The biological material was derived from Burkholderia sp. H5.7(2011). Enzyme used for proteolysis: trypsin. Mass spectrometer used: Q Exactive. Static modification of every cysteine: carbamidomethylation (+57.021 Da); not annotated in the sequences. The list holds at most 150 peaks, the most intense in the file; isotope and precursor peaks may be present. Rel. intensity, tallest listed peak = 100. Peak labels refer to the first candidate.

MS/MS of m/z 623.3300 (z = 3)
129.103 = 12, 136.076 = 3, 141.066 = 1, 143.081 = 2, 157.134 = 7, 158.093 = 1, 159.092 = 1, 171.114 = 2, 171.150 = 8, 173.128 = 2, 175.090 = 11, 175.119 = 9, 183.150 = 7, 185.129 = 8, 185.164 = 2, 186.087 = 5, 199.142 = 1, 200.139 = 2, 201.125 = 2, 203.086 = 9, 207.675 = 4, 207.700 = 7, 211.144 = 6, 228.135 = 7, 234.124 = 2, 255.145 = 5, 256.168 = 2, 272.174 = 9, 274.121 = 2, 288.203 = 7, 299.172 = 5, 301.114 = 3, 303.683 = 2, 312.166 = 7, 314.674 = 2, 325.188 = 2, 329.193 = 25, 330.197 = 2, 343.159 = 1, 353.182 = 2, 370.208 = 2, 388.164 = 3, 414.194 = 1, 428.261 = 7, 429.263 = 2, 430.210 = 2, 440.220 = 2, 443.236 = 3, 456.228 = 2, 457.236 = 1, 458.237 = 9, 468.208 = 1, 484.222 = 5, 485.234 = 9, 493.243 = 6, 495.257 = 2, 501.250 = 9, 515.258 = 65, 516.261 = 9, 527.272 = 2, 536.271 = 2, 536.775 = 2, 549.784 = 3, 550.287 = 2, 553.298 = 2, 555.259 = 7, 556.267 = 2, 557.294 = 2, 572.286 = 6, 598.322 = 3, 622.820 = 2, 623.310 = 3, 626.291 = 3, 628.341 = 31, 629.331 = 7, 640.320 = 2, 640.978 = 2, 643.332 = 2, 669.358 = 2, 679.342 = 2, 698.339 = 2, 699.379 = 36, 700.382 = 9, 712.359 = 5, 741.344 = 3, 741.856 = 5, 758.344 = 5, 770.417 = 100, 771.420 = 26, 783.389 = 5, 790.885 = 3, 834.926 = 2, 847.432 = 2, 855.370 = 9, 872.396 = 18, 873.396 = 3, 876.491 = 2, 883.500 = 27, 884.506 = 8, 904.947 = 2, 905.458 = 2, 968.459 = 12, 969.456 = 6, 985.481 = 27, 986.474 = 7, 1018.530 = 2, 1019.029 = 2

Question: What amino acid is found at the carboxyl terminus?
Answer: Arginine, i.e. R.

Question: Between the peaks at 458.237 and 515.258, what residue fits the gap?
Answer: With a residue mass of 57.021, glycine (G) matches the gap of 57.021.

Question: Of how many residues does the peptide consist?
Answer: Number of residues: 19.

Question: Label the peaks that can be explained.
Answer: 770.417 = y8+, 515.258 = y5+, 699.379 = y7+, 628.341 = y6+, 985.481 = b10+, 883.500 = y9+, 771.420 = y8+ isotope, 329.193 = y3+, 872.396 = b9+, 968.459 = b10-NH3+, 175.090 = a2+, 855.370 = b9-NH3+, 516.261 = y5+ isotope, 203.086 = b2+, 700.382 = y7+ isotope, 458.237 = y4+, 501.250 = b5+, 272.174 = y2+, 175.119 = y1+, 884.506 = y9+ isotope, 185.129 = internal LA, 157.134 = internal LA-CO, 312.166 = y3-NH3+, 555.259 = b6-NH3+, 228.135 = internal NL, 572.286 = b6+, 969.456 = b10-NH3+ isotope, 758.344 = b8+, 484.222 = b5-NH3+, 186.087 = internal AN, 299.172 = internal ANL, 255.145 = y2-NH3+, 873.396 = b9+ isotope, 301.114 = internal ADN, 626.291 = b7-NH3+, 388.164 = b4+, 556.267 = b6-NH3+ isotope, 143.081 = internal AA, 314.674 = y6++, 440.220 = y4-H2O+, 274.121 = b3+, 370.208 = internal ANLA, 171.114 = internal LG, 643.332 = b7+, 256.168 = internal LAA, 330.197 = y3+ isotope, 430.210 = internal MANL, 200.139 = internal NL-CO, 343.159 = internal DNL, 158.093 = y1-NH3+

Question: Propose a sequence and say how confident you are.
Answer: AMANLAADNLIAALGEGPR (0.99)

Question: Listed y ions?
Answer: y1, y2, y3, y4, y5, y6, y7, y8 and y9.

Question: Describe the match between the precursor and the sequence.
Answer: With a calculated m/z of 623.3280, the error comes to +3.2 ppm.

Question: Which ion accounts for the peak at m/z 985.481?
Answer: The annotation at m/z 985.481 is b10+, which stands for the first 10 residues (AMANLAADNL), charge 1+.